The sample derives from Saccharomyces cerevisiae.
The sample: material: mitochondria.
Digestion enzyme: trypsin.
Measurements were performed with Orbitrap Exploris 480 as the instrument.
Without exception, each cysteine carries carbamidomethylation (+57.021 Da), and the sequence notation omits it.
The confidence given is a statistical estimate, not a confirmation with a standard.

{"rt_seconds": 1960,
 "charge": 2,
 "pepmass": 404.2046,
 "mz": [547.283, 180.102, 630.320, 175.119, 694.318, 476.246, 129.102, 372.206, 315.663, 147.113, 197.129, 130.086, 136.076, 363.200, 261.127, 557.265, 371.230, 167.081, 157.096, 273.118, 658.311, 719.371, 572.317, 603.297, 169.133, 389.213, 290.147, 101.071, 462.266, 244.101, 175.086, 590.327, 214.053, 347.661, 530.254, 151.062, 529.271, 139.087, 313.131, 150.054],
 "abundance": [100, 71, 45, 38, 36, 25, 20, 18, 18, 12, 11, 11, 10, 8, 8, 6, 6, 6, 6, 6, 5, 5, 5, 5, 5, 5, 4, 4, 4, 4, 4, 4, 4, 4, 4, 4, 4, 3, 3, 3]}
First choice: IM(+15.99)ASVDR
Estimated confidence: 99%
Modified residues: oxidation on M2
Elemental formula: C32H58N10O12S
Matched intensity: 60%
Backbone bonds with an ion: 6 of 6
Residues the ladder does not order: none
Fragment assignments:
m/z 175.119: y1
m/z 290.147: y2
m/z 389.213: y3
m/z 476.246: y4
m/z 547.283: y5
m/z 694.318: y6
m/z 347.661: y6(2+)
m/z 261.127: b2
m/z 273.118: y2-NH3
m/z 529.271: y5-H2O
m/z 530.254: y5-NH3
m/z 630.320: y6-CH4SO
m/z 315.663: y6-CH4SO(2+)
m/z 197.129: b2-CH4SO
m/z 372.206: prec-CH4SO(2+)